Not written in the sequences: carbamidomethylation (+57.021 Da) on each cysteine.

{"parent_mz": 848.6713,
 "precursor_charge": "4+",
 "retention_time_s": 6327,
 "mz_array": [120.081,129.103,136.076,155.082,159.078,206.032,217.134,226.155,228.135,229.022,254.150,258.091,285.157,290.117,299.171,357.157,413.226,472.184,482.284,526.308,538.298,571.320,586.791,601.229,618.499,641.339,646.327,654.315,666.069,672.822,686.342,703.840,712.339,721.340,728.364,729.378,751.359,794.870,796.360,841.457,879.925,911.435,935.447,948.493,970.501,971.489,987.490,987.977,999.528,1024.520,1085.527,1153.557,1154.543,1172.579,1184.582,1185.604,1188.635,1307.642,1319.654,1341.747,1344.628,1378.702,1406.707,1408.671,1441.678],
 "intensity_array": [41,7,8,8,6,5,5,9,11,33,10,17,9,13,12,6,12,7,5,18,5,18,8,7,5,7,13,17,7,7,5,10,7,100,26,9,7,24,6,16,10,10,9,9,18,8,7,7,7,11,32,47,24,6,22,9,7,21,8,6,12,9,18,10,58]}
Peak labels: 120.081 (Imm-F); 155.082 (int. PG); 159.078 (b2); 228.135 (int. VQ); 254.150 (int. PGV); 258.091 (int. PC); 285.157 (int. VQG); 290.117 (b3); 299.171 (int. QGL); 357.157 (int. PCV); 413.226 (y3); 472.184 (int. PCVD); 526.308 (y4); 538.298 (int. PGVVQG); 601.229 (int. PCVDE); 641.339 (y5); 654.315 (b12²⁺); 672.822 (y11²⁺); 703.840 (b13²⁺); 712.339 (y12-H2O²⁺); 721.340 (y12²⁺); 728.364 (y6); 794.870 (y13²⁺); 841.457 (y7); 879.925 (y15²⁺); 911.435 (b8); 935.447 (y16-NH3²⁺); 970.501 (y8); 1024.520 (b9); 1085.527 (y9); 1153.557 (b10); 1184.582 (y10); 1307.642 (b12); 1344.628 (y11); 1378.702 (a13); 1406.707 (b13); 1441.678 (y12)
Candidates:
* TGMLEELHLEPGVVQGLFPCVDELSDIHTR: 0.99
Precursor error: -0.8 ppm | Cleavages seen: 19 of 29 | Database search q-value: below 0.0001 | Protein: Rho guanine nucleotide exchange factor 2 (ARHGEF2, Q92974) | Position in protein: 263-292

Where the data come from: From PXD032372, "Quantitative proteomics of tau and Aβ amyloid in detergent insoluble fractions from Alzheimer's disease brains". The sample originates from Homo sapiens. Sample conditions: material: frontal cortex; clinical group: Alzheimer's disease. Peptides were generated by digestion with trypsin. The instrument in this experiment was Orbitrap Eclipse; ions were fragmented by HCD.